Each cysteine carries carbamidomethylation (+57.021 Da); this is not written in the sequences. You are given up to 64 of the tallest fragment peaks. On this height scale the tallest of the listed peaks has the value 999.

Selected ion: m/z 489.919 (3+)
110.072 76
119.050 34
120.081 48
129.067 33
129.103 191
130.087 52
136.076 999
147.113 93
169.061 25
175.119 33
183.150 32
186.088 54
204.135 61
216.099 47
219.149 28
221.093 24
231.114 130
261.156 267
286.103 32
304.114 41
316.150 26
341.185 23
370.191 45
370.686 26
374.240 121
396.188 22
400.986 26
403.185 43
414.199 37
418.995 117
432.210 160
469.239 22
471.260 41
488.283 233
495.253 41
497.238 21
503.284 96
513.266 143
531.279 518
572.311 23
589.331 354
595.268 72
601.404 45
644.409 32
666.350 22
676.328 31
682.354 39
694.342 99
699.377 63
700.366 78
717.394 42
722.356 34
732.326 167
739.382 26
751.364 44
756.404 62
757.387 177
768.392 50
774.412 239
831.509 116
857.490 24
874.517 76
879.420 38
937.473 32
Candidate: KSSEVYGQTNIGGK, firm, 99%
Mods: none | Elemental formula: C62H102N18O23 | Calculated mass: 1466.7365 Da | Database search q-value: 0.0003 | Source protein: Glycerol kinase (glpK, A0ABD0BJI0) | Measured neutral mass: 1466.735 Da
Identified fragments:
y1-H2O 129.103
y1-NH3 130.087
imm Y 136.076
y1 147.113
internal-GQ 186.088
y2 204.135
internal-TN 216.099
internal-YG 221.093
y3 261.156
internal-SSE-H2O 286.103
internal-SSE 304.114
internal-SEV 316.150
y4 374.240
internal-SSEV 403.185
b4-H2O 414.199
b4 432.210
y9^2 469.239
y5-NH3 471.260
y5 488.283
a5 503.284
b5-H2O 513.266
b5 531.279
y6-NH3 572.311
y6 589.331
a6 666.350
b6-H2O 676.328
b6 694.342
y7-H2O 699.377
y7-NH3 700.366
y7 717.394
b7 751.364
y8-H2O 756.404
y8-NH3 757.387
y8 774.412
b8 879.420
y9 937.473

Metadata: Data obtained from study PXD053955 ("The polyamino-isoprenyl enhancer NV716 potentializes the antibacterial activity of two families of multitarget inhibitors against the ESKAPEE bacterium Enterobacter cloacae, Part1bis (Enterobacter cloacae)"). The biological source of the sample is Enterobacter cloacae. Sample conditions: strain: ATCC 23355; material: cell lysate; extract: streptavidin enrichment of click-labelled proteins. Proteolysis: trypsin. The instrument in this experiment was Q Exactive Plus. Peaks come from MaxQuant's processed lists, in which most multiply charged fragments are given as 1+.